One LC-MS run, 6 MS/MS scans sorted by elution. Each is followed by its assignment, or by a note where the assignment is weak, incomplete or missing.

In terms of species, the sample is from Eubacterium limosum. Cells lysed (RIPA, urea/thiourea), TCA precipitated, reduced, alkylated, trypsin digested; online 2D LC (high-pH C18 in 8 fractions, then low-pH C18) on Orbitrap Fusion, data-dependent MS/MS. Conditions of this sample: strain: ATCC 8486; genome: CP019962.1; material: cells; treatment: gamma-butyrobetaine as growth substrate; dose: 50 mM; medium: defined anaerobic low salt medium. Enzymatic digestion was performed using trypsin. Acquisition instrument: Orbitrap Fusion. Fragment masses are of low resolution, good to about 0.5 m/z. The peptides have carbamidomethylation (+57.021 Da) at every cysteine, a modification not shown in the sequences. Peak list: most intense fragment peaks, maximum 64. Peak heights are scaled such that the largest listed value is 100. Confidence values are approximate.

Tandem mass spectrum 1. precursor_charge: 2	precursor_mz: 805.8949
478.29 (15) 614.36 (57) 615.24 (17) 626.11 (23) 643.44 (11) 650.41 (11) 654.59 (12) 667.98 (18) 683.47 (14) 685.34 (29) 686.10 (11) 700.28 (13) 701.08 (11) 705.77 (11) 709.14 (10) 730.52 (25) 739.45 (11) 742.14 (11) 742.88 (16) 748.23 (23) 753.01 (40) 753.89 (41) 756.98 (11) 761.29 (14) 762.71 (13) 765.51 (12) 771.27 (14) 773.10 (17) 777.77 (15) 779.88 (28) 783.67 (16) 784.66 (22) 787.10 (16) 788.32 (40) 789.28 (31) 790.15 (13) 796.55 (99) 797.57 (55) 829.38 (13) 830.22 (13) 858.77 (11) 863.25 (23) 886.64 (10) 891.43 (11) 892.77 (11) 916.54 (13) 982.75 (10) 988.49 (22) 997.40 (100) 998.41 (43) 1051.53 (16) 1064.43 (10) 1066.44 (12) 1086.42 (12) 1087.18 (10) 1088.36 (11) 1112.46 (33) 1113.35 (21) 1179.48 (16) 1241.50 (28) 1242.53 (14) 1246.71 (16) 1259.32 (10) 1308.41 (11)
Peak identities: no assignments
Match: unknown

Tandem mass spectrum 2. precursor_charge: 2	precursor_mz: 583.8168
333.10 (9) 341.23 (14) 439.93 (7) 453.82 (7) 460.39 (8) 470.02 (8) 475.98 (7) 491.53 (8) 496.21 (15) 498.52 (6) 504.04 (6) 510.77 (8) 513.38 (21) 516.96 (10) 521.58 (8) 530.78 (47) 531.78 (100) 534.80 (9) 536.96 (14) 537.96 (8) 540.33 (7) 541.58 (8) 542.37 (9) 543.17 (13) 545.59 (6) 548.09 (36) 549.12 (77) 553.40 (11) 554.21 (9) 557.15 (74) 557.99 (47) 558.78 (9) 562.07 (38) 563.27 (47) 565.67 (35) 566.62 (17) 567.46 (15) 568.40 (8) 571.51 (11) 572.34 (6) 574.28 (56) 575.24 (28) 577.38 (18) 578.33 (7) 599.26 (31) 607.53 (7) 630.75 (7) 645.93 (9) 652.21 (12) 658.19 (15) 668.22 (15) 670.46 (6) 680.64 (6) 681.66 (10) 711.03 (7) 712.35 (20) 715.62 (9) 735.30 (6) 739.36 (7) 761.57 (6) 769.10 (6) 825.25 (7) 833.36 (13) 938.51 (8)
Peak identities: no assignments
Match: none found

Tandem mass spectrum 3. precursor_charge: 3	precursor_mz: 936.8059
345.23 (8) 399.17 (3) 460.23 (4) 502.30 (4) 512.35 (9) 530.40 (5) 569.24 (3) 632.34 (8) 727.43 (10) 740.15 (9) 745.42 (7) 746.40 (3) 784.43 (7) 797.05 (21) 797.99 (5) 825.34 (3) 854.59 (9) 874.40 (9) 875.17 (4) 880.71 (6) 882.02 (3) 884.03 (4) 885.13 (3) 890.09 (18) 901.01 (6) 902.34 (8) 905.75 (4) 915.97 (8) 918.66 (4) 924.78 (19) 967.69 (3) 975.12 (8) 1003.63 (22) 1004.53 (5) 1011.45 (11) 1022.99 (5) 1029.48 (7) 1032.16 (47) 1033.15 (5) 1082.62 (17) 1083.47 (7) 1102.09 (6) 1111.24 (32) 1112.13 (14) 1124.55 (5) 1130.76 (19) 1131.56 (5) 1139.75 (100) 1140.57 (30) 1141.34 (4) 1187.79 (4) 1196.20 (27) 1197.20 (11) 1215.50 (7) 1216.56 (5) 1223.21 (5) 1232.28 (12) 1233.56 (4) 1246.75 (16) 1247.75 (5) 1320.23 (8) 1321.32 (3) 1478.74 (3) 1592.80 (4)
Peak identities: no assignments
Match: unknown

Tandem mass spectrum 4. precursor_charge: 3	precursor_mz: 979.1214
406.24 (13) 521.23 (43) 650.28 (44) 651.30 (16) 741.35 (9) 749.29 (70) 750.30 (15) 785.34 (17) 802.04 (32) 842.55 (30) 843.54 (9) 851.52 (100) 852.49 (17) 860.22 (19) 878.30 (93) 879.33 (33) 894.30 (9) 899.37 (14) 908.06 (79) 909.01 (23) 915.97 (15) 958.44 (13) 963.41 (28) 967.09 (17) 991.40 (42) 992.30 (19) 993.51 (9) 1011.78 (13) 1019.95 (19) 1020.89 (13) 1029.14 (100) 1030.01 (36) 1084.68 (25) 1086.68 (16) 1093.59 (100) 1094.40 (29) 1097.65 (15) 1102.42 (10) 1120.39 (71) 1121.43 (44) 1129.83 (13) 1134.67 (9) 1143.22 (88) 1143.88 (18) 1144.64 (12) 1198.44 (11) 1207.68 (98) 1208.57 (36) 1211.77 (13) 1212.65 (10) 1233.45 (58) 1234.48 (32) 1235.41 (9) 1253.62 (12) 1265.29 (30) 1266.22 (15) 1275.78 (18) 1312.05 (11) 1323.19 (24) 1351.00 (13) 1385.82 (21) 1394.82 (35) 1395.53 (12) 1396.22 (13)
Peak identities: no assignments
Match: none found

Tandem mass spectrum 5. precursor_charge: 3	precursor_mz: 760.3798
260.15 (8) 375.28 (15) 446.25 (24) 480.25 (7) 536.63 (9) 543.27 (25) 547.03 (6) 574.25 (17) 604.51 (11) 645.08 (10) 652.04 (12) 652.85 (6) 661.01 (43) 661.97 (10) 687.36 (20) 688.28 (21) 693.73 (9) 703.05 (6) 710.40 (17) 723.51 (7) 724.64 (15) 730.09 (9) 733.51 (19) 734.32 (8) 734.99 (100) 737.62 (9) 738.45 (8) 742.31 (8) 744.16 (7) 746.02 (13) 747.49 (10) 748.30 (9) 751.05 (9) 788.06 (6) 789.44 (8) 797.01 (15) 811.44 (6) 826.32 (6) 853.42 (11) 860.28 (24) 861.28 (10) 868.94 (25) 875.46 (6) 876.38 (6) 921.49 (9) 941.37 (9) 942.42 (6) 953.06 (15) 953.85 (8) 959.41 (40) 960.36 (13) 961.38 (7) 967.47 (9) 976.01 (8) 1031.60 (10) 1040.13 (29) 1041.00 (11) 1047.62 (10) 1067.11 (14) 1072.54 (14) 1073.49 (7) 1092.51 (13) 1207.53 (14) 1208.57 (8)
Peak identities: no assignments
Match: not identified

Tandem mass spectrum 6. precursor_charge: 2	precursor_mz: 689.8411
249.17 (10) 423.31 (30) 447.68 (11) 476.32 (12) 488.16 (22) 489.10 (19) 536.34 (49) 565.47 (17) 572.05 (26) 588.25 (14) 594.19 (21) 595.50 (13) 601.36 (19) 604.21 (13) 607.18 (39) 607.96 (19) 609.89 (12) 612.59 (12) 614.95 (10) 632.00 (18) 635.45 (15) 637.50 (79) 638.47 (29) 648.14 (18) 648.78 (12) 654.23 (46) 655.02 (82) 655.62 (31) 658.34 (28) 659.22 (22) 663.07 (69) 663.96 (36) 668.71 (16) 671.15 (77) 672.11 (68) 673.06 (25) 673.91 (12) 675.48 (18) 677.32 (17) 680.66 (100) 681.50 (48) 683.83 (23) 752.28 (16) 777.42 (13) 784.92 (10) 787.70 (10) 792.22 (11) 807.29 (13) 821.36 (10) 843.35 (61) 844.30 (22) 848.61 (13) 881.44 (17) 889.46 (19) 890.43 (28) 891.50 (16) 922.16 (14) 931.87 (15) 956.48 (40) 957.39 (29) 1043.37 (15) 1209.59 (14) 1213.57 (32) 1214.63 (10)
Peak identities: no assignments
Match: no peptide assigned